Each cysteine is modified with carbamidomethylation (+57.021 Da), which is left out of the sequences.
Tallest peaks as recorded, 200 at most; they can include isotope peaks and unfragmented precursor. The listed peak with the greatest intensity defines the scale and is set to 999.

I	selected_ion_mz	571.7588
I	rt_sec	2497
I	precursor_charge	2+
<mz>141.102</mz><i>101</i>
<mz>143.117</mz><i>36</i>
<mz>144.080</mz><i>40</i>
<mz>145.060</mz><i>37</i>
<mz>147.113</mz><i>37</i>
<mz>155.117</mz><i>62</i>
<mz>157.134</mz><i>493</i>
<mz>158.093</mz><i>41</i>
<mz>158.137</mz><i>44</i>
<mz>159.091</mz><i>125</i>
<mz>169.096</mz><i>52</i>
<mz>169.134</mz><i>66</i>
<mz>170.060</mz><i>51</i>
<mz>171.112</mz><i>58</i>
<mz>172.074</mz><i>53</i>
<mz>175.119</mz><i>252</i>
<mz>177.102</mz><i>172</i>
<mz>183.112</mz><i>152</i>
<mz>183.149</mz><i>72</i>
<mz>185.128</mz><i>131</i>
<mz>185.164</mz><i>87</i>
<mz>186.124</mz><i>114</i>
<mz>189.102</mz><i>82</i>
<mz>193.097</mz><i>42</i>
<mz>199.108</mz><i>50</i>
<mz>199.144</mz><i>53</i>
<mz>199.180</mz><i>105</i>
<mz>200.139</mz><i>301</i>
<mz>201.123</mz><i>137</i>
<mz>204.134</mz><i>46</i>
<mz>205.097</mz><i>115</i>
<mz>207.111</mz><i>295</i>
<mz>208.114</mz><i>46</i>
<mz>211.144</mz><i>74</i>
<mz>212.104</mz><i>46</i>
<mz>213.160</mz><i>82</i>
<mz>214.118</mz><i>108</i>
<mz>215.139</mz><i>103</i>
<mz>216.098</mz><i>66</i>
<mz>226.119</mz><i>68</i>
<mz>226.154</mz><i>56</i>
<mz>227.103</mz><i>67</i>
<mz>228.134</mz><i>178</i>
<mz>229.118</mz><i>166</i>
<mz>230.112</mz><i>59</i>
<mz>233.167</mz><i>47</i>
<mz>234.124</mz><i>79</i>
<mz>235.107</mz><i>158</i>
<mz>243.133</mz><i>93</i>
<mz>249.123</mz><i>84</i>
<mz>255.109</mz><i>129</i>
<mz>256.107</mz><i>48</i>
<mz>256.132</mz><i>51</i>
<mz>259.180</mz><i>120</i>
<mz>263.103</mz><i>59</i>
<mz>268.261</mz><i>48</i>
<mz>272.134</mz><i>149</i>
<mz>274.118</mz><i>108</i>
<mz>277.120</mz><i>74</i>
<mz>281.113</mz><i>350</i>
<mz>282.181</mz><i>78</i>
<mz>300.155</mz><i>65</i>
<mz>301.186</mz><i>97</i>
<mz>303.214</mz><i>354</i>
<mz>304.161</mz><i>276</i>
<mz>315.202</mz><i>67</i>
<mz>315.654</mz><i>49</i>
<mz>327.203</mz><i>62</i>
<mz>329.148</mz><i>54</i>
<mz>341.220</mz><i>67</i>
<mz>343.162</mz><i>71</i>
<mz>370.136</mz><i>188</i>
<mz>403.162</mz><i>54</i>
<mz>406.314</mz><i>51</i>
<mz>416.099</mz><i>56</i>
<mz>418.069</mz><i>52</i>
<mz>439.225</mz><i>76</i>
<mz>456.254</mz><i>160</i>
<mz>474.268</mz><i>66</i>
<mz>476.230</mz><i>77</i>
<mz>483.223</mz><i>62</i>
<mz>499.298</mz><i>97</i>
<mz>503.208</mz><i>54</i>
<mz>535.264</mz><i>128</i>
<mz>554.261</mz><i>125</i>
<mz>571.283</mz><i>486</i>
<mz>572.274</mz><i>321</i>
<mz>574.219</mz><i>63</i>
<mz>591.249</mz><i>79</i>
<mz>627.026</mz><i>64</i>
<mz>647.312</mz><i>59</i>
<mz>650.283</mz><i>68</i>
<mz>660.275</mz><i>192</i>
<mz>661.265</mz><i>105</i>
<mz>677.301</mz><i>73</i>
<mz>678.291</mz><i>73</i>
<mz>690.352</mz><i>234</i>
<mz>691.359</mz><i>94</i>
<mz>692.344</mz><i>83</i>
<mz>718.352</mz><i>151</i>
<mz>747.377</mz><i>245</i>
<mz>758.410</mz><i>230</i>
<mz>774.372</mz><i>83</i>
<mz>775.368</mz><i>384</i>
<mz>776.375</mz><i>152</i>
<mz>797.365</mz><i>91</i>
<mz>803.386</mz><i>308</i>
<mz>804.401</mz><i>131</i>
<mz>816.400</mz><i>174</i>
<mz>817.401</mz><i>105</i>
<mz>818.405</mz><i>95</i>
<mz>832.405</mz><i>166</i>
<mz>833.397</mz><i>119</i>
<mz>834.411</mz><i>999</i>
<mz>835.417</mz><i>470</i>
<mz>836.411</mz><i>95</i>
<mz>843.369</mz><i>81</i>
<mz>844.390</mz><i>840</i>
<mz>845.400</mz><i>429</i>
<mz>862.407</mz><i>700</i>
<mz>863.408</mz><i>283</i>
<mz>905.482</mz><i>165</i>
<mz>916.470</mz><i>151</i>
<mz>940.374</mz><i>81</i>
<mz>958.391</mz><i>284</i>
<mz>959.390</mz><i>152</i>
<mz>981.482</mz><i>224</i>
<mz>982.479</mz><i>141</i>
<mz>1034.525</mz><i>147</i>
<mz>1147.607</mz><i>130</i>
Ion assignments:
a2: 157.134
a2 M+1: 158.137
b2: 185.128
y2-18: 263.103
y2: 281.113
b3: 300.155
b4-17: 439.225
b4: 456.254
b5-17: 554.261
a6: 690.352
a6 M+1: 691.359
b6: 718.352
a7: 747.377
b7: 775.368
b7 M+1: 776.375
a8: 834.411
a8 M+1: 835.417
y7: 843.369
b8-18: 844.390
b8-18 M+1: 845.400
b8: 862.407
b8 M+1: 863.408
y8-18: 940.374
y8: 958.391
y8 M+1: 959.390
ID: AIDRDFGSFD
Chance of being right: 99%
PTMs: none; Calculated monoisotopic mass: 1141.5040 Da; Precursor error: -0.8 ppm; Bond coverage: 6 of 9; Source protein: Superoxide dismutase (MMYC01_204721, A0A175W7X9); Neutral mass: 1141.503 Da; Cleavage: one end was not made by the enzyme; Residues the ladder does not order: A1-I2, D5-F6, F9-D10

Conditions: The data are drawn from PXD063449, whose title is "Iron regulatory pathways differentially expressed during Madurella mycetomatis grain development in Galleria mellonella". The sample originates from Madurella mycetomatis. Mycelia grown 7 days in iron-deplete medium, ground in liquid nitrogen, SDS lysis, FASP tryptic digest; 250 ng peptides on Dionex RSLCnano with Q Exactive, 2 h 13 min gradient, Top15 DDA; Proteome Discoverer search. Recorded for this sample: strain: MM55; material: mycelia; treatment: iron limitation; time: 7 days; medium: iron-deplete yeast nitrogen base with glucose and glutamine, pH 6.5; extract: SDS lysate, FASP tryptic digest. Digested with trypsin. The instrument was Q Exactive, and the fragmentation method was HCD.